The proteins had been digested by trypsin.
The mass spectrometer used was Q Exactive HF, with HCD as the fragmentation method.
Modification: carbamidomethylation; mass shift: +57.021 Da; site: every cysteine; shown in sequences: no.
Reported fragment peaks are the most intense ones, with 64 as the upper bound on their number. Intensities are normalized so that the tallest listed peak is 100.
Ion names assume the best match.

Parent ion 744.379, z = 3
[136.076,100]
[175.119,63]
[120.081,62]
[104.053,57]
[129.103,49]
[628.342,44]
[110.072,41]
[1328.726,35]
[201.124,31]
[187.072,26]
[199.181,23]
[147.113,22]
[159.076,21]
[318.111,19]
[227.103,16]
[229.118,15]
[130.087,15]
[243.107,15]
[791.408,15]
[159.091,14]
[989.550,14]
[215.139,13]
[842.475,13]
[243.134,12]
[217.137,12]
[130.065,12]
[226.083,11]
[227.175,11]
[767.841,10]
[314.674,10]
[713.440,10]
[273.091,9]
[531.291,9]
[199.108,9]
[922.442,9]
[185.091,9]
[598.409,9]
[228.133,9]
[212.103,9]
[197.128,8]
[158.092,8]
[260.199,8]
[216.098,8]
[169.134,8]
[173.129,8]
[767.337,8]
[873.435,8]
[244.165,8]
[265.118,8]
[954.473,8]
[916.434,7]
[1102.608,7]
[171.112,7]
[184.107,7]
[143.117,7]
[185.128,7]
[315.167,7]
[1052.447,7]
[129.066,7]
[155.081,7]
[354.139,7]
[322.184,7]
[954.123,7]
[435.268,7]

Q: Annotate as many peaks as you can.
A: {"y1+": 147.113, "y2+": 244.165, "y5+": 598.409, "y6+": 713.440, "y7+": 842.475, "y8+": 989.550, "y9+": 1102.608, "y11+": 1328.726, "b2+": 187.072, "b3+": 318.111, "y1-H2O+": 129.103, "y1-NH3+": 130.087, "a2+": 159.076, "imm. M": 104.053, "imm. F": 120.081}

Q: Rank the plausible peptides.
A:
#1 DAMLENQTPELFEDVVRPK | secure

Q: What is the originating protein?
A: Fatty acid synthase (FASN, A0ABI7YDG3), residues 2132 to 2150.

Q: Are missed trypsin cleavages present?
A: None present.